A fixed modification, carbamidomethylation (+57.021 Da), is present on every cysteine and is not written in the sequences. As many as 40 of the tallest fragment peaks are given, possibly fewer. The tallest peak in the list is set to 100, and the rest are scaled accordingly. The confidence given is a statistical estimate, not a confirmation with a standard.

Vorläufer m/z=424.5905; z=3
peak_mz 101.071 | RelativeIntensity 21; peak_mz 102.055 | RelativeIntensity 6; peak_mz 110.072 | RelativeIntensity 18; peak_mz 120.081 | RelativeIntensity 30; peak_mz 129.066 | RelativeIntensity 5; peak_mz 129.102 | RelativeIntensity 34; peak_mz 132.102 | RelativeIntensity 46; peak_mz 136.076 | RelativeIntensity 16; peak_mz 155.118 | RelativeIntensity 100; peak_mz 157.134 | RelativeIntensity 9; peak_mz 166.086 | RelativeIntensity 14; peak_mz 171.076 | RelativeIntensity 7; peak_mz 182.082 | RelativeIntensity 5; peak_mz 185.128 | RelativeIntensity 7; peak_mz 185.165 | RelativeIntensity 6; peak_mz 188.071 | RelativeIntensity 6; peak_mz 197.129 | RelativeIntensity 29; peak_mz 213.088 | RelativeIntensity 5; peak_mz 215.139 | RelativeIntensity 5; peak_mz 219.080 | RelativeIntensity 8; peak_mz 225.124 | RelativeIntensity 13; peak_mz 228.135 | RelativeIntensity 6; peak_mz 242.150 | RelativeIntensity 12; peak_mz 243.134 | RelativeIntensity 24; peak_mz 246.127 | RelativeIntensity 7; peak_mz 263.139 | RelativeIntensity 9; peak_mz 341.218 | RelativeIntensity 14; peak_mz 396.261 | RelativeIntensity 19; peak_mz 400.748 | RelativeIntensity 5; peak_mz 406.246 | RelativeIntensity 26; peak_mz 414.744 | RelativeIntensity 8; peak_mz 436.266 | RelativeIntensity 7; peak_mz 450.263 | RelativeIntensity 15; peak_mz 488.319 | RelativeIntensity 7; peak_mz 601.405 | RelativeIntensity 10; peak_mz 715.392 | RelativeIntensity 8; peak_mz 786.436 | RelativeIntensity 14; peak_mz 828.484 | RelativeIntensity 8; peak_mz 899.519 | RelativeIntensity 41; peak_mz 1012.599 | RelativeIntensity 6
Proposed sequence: KKLSEELAIQL
Match confidence: 99%
Other contenders: none
Mass error: +0.0 ppm
Explained intensity: 36%
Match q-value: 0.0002
Taxon: Homo sapiens
Precursor neutral mass: 1270.750 Da
Order not shown by the fragments: L3-E6
Interpreted peaks: 101.07: immonium Q | 102.06: immonium E | 129.10: b2++ | 132.10: y1 | 242.15: y2-H2O | 243.13: y2-NH3 | 414.74: b7++ | 450.26: b8++ | 715.39: b6 | 828.48: b7 | 899.52: b8 | 1012.60: b9

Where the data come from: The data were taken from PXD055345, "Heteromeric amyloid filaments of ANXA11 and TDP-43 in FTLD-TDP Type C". The origin of the sample is Homo sapiens. Recorded for this sample: material: prefrontal cortex, sarkosyl-insoluble filament extract; clinical group: FTLD-TDP type C; extract: sarkosyl-insoluble, chymotrypsin digest; fraction: 3. Enzyme: chymotrypsin. Tandem mass spectra were obtained on Q Exactive Plus by means of HCD fragmentation.